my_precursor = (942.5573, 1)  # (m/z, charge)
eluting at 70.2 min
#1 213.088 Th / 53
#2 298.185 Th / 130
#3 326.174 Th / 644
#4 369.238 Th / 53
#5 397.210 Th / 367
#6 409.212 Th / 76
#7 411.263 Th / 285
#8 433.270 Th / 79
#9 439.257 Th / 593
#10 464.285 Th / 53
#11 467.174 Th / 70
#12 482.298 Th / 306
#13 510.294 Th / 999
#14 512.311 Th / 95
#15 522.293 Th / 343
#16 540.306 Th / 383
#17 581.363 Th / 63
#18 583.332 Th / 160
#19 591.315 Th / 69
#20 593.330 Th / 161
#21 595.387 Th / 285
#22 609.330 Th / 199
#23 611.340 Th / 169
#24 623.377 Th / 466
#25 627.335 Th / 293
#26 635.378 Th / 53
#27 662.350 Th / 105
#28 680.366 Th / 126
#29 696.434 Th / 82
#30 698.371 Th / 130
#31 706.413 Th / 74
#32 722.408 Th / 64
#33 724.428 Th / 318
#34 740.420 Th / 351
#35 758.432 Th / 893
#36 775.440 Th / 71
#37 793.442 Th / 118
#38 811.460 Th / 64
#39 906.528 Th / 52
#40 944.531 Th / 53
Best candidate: PDIALTLSL
Reliability: medium
Runners-up: ALPDILTSI, very low
More than one sequence is compatible with the scan.
Marked peaks (best match):
* 433.270 = y_4
* 213.088 = b_2
* 326.174 = b_3
* 397.210 = b_4
* 510.294 = b_5
* 611.340 = b_6
* 724.428 = b_7
* 811.460 = b_8
* 593.330 = b_6-H2O
* 706.413 = b_7-H2O
* 793.442 = b_8-H2O
* 482.298 = a_5
* 696.434 = a_7

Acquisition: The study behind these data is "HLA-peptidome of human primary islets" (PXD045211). The biological material was derived from Homo sapiens. There was no protease digestion in this experiment. The data come from timsTOF SCP.